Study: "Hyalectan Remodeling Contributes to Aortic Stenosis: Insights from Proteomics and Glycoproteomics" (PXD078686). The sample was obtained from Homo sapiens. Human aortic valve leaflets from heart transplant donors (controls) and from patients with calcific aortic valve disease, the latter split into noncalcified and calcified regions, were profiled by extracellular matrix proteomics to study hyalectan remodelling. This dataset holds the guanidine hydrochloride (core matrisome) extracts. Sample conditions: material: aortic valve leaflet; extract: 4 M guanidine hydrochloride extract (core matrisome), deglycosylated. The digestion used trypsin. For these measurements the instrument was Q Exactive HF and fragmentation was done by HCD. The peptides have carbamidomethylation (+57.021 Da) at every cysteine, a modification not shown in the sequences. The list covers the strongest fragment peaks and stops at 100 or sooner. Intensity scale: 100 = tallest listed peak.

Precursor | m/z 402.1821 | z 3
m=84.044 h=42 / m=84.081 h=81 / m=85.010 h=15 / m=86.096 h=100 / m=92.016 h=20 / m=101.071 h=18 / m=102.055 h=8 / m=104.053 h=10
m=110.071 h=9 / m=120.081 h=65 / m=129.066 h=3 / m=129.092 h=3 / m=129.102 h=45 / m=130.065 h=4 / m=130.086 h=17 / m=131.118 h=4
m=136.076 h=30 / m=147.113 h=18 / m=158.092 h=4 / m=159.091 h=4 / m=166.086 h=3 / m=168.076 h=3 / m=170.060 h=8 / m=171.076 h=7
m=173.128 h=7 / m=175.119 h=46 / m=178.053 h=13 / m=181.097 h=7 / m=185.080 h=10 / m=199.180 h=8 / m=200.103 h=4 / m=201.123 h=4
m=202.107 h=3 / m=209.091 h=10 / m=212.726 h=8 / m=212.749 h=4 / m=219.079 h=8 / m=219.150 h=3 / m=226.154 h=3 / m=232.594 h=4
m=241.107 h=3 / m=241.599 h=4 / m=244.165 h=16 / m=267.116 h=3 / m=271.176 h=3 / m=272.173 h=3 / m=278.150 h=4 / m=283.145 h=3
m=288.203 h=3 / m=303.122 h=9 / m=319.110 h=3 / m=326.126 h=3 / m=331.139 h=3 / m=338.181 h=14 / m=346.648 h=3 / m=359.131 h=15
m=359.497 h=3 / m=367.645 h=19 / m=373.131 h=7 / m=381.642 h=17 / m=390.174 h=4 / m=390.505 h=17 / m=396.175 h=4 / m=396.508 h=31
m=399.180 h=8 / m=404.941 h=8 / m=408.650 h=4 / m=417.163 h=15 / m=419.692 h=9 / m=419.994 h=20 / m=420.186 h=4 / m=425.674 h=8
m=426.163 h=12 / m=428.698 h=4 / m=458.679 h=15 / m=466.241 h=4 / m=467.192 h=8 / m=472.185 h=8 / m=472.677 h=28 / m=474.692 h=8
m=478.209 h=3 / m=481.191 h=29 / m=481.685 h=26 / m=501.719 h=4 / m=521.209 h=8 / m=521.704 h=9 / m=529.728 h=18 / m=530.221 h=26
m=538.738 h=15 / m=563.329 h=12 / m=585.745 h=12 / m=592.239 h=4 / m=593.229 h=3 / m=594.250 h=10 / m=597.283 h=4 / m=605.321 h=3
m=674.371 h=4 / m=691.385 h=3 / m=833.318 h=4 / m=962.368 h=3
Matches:
  QGYFVEAQPK, carrying a calcium ion in place of two protons (+37.947 Da) at an undetermined site (prob. 90%)
Protein match: Serum amyloid P-component (APCS, P02743)
Protein's organism: Homo sapiens
Measured neutral mass: 1203.524 Da
Peak labels: [(147.113, "y1"), (244.165, "y2"), (428.698, "y7(2+)"), (538.738, "y9(2+)"), (359.497, "y9(3+)"), (833.318, "b7"), (129.102, "y1-H2O"), (130.086, "y1-NH3"), (226.154, "y2-H2O"), (592.239, "y5-H2O"), (593.229, "y5-NH3"), (346.648, "y6-NH3(2+)"), (419.692, "y7-H2O(2+)"), (420.186, "y7-NH3(2+)"), (501.719, "y8-NH3(2+)"), (529.728, "y9-H2O(2+)"), (530.221, "y9-NH3(2+)"), (168.076, "b2-H2O"), (331.139, "b3-H2O"), (478.209, "b4-H2O"), (101.071, "a1"), (158.092, "a2"), (396.175, "precursor-H2O(3+)"), (396.508, "precursor-NH3(3+)"), (84.044, "imm(Q-NH3)"), (84.081, "imm(K-NH3)"), (120.081, "imm(F)"), (136.076, "imm(Y)")]